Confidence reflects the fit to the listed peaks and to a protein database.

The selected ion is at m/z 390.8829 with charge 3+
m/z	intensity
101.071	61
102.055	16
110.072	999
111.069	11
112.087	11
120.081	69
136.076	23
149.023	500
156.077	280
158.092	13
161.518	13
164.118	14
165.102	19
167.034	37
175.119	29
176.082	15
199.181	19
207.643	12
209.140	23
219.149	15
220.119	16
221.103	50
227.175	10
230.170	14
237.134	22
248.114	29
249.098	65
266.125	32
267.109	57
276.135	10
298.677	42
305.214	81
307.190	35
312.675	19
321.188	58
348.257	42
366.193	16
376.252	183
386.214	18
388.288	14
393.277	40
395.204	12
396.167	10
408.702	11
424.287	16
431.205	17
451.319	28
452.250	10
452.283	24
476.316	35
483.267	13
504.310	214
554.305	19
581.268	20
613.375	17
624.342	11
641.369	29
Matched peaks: 156.077 (y1 +H); 431.205 (y3 +FQ); 376.252 (b1 +(+304.21)-A); 504.310 (b2 +Q); 641.369 (b3 +H); 321.188 (b3^2+); 266.125 (y2-H2O); 267.109 (y2-NH3); 624.342 (b3-NH3); 312.675 (b3-NH3^2+); 348.257 (a1); 476.316 (a2); 613.375 (a3); 209.140 (internal HV-CO); 237.134 (internal HV); 276.135 (internal FQ); 101.071 (imm. Q); 110.072 (imm. H); 120.081 (imm. F); 305.214 (whole tag)
Candidates, best first: {"(+304.21)-AQHVFQH": "high, 85%"}
PTMs: a TMTpro tag on the N-terminus; Formula: C47[13C]7H80N14[15N]2O13; Precursor error: +0.2 ppm; Share of listed intensity explained: 64%; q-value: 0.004; Protein match: Bleomycin hydrolase (BLMH, Q13867); Taxon: Homo sapiens; Precursor neutral mass: 1169.627 Da; Specificity: one end was not made by the enzyme; Order not fixed by the main ion series: F5-Q6

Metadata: Species sampled: Homo sapiens. Recorded for this sample: strain: HEK293; material: cells; fraction: 8. Enzyme: trypsin. The spectra come from Q Exactive, and fragmentation was by HCD.